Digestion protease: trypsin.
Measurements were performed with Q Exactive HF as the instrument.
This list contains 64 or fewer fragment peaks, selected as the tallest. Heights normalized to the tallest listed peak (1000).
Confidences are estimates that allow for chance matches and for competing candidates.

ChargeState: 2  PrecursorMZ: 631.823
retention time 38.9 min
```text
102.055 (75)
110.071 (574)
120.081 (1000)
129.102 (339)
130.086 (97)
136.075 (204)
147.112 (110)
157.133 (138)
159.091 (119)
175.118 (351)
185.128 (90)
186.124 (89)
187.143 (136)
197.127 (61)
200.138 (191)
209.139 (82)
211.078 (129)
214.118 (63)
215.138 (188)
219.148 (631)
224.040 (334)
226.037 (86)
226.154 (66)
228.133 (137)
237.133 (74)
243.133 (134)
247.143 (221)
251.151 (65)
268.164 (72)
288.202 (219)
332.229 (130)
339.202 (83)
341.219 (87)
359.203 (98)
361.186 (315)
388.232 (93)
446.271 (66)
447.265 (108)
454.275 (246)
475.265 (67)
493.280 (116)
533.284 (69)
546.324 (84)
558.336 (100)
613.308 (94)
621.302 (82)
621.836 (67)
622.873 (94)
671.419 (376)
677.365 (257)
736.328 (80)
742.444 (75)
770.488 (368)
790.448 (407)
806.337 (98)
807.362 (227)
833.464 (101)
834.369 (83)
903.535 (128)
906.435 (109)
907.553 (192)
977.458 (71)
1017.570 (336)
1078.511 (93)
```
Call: ALTAVADMSDIR
Estimated confidence: 90%
Modifications: none
Calculated monoisotopic mass: 1261.6336 Da
Matched intensity: 15%
Residues the ladder does not order: A1-L2, M8-D10
Peak assignments: 175.118: y1; 288.202: y2; 621.302: y5; 736.328: y6; 807.362: y7; 906.435: y8; 977.458: y9; 1078.511: y10; 185.128: b2; 268.164: b3-H2O; 339.202: b4-H2O; 157.133: a2
Probable second peptide in the scan: FVNILMVDGKK (2+, m/z 632.36): 147.112: y1; 247.143: b2; 332.229: y3; 361.186: b3; 546.324: y5; 677.365: y6; 790.448: y7; 903.535: y8; 1017.570: y9